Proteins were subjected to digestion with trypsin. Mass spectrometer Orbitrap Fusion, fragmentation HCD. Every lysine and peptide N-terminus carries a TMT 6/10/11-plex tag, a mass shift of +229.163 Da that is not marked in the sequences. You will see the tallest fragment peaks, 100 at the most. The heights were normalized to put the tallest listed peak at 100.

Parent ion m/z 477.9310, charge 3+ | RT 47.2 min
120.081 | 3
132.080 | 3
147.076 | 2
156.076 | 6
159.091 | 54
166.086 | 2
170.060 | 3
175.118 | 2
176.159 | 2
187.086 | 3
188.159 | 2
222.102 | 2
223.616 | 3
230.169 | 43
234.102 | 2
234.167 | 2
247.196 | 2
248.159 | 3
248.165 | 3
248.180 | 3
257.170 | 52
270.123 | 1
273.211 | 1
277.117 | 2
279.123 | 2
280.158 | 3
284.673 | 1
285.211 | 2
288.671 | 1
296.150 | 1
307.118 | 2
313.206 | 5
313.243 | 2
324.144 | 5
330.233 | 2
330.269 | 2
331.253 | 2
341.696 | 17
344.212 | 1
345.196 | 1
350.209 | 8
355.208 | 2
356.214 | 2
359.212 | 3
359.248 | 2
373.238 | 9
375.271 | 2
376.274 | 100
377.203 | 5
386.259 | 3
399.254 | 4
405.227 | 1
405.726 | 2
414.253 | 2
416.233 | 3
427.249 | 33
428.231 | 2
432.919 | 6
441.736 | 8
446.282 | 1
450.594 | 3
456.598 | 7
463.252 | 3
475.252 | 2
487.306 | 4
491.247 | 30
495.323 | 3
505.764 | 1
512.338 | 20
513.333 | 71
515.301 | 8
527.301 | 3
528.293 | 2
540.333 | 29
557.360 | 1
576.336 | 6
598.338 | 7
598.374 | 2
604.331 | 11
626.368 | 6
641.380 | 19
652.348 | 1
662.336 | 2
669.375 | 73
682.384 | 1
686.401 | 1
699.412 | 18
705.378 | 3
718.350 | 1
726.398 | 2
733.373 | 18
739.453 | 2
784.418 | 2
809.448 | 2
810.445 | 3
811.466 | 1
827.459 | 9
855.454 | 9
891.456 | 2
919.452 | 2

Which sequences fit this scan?
M[+15.9949]NLEWHK, 99%

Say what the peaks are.
- y1+, 376.27
- y2+, 513.33
- y2++, 257.17
- y3+, 699.41
- y3++, 350.21
- y6++, 528.29
- b1+, 377.20
- b2+, 491.25
- b3+, 604.33
- b4+, 733.37
- b5+, 919.45
- y1-NH3+, 359.25
- y2-H2O+, 495.32
- y3-NH3+, 682.38
- y3-NH3++, 341.70
- y4-H2O+, 810.45
- y4-H2O++, 405.73
- b2-CH4SO+, 427.25
- b3-CH4SO+, 540.33
- b4-CH4SO+, 669.38
- b5-CH4SO+, 855.45
- a2+, 463.25
- a3+, 576.34
- a4+, 705.38
- a5+, 891.46
- p-CH4SO+++, 456.60
- int WH-CO, 296.15
- int WH, 324.14
- Imm-W, 159.09
- tag ion, 230.17

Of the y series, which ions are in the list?
y1, y2, y3 and y6.

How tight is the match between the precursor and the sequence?
The expected m/z is 477.9321, making the error -2.4 ppm.

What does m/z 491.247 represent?
m/z 491.247: b2+, the first 2 residues (MN), charge 1+.